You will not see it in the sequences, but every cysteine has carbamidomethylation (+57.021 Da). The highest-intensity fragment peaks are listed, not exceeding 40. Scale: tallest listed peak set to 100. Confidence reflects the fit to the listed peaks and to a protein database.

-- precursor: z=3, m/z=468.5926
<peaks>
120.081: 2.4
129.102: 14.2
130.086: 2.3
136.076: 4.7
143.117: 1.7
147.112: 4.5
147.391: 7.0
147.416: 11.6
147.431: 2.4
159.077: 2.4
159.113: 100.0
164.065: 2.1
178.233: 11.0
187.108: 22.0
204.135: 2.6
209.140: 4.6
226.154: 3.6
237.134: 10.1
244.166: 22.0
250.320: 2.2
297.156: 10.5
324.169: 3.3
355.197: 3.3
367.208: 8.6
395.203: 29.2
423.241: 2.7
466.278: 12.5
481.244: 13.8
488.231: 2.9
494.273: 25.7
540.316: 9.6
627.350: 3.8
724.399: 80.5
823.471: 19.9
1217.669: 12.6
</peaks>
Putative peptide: SVASVHVPSPAQPK [99%]
PTMs: none
Elemental formula: C62H102N18O19
Calculated mass: 1402.7569 Da
Mass error: -0.6 ppm
Residues whose order the peaks leave open: S1-V2, A3-H6, P10-Q12
Annotation:
  129.102 y1-18
  130.086 y1-17
  147.112 y1
  159.077 int AS
  159.113 a2
  187.108 b2
  209.140 int VH-28
  226.154 y2-18
  237.134 int VH
  244.166 y2
  297.156 int PAQ
  324.169 int SVH
  355.197 y3-17
  395.203 int ASVH
  481.244 int PSPAQ
  540.316 y5
  627.350 y6
  724.399 y7
  823.471 y8
  1217.669 y12

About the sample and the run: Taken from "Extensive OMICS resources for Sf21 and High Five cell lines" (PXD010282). Species in the dataset: Spodoptera frugiperda and Trichoplusia ni. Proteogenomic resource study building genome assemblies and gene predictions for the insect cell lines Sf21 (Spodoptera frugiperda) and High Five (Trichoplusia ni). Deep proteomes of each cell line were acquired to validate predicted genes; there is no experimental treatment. Sample conditions: strain: High Five; material: cells; extract: tryptic peptides, high pH reversed-phase prefractionated; method: MaxQuant Andromeda peak list, HCD FTMS. Protein digestion was performed with trypsin. Processing: isotope clusters collapsed and converted to charge 1; other peaks left as measured.